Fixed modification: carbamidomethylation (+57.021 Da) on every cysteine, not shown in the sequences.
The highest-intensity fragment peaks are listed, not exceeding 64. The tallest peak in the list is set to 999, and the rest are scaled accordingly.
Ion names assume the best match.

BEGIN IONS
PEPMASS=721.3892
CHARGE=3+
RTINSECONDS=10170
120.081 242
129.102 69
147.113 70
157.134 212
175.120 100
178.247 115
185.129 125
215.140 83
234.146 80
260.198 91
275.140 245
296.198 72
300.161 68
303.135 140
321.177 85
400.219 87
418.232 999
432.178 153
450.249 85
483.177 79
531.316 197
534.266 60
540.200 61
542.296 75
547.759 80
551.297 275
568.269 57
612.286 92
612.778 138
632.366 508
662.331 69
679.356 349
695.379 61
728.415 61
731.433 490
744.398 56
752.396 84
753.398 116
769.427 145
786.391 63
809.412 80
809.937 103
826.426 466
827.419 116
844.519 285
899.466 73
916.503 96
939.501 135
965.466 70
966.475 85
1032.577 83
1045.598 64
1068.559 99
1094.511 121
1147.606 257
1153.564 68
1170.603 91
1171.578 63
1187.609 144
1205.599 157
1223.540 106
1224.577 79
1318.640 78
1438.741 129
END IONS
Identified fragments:
- y1, 147.113
- y2, 234.146
- y3, 321.177
- y4, 418.232
- y5, 531.316
- y6, 632.366
- y7, 731.433
- y8, 844.519
- y10, 1032.577
- y11, 1147.606
- b5, 542.296
- b7, 769.427
- b8, 916.503
- b11, 1187.609
- b12, 1318.640
- y1-H2O, 129.102
- y4-H2O, 400.219
- b7-NH3, 752.396
- b8-NH3, 899.466
- int. TL, 215.140
- immonium F, 120.081
ID: INNSLLNFVN[+0.9840]GMLVTLPSSK, high
Formula: C96H160N24O30S; Intensity explained: 46%; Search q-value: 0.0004; Residues the ladder does not order: I1-L5, L6-N7

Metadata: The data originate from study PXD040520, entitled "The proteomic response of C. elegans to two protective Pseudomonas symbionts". The sample was sourced from Caenorhabditis elegans. The sample: material: whole body; genotype: wild type; treatment: Pseudomonas lurida MYb11; time: 12 h post L4 (young adult); medium: peptone-free medium plates. The digesting enzyme was trypsin. Tandem mass spectra were obtained on Orbitrap Fusion Lumos by means of HCD fragmentation.